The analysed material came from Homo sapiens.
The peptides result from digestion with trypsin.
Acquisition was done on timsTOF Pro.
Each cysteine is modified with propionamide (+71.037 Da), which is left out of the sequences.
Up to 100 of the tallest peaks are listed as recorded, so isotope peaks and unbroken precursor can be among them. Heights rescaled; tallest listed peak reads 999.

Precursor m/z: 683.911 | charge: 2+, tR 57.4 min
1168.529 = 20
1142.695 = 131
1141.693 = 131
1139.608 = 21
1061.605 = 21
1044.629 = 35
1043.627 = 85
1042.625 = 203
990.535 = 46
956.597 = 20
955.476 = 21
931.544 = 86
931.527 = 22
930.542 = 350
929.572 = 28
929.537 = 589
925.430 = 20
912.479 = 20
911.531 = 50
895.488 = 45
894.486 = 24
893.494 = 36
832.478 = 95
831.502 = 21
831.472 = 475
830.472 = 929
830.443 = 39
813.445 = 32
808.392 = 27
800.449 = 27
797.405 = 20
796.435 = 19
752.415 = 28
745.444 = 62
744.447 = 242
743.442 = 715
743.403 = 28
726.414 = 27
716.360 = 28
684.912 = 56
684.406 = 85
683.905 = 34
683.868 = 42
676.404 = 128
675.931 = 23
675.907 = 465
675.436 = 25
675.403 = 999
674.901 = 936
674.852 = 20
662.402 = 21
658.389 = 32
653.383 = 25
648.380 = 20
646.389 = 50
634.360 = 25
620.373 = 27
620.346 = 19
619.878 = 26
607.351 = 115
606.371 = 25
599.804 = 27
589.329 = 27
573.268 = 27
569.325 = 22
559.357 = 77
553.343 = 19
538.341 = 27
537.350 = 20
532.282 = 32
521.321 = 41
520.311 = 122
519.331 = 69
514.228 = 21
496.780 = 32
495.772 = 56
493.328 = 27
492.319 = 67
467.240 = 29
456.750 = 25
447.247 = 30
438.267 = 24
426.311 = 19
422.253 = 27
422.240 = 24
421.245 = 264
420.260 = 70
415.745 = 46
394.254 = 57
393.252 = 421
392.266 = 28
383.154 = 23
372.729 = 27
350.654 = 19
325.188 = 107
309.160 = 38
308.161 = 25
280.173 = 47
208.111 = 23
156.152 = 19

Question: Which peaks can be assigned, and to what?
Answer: {"559.357": "y5", "646.389": "y6", "743.442": "y7", "830.472": "y8", "415.745": "y8^2", "929.537": "y9", "1042.625": "y10", "1141.693": "y11", "619.878": "y12^2", "325.188": "b3", "438.267": "b4", "726.414": "y7-17", "813.445": "y8-17", "911.531": "y9-18", "208.111": "b2-18", "308.161": "b3-17", "420.260": "b4-18", "421.245": "b4-17", "519.331": "b5-18", "520.311": "b5-17", "607.351": "b6-17", "1061.605": "b11-18", "674.901": "prec-18^2", "675.403": "prec-17^2", "683.905": "prec^2", "569.325": "PSGTIL internal", "422.253": "b4-17 iso1", "675.907": "prec-17^2 iso1", "676.404": "prec-17^2 iso2", "744.447": "y7 iso1", "745.444": "y7 iso2", "831.472": "y8 iso1", "832.478": "y8 iso2", "930.542": "y9 iso1", "931.544": "y9 iso2", "1043.627": "y10 iso1", "1044.629": "y10 iso2", "1142.695": "y11 iso1"}

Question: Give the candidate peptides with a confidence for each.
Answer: QPVIVSPSGTILR
Confidence in the match: secure, 99%

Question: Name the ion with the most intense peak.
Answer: What appears at m/z 675.403 is prec-17^2, namely the whole peptide after loss of ammonia.

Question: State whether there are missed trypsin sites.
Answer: No, none.